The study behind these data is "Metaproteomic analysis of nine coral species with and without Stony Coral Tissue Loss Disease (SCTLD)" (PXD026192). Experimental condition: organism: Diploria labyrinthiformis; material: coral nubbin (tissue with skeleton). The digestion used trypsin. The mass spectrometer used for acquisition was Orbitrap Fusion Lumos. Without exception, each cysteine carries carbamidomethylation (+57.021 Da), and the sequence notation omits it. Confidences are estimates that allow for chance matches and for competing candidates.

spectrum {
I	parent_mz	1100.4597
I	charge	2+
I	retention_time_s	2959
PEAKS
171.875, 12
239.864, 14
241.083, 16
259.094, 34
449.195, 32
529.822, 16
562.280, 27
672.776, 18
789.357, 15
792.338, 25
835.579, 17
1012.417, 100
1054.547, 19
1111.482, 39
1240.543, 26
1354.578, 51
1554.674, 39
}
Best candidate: EEEEESLNEVGYDDIGGCR
Confidence: 99%
Modifications: only the fixed ones
Matched intensity: 78%
Ion assignments: y9 at 1012.417, y12 at 1354.578, y10 at 1111.482, y14 at 1554.674, b2 at 259.094, y4 at 449.195, y5 at 562.280, y11 at 1240.543, y7 at 792.338, b2-H2O at 241.083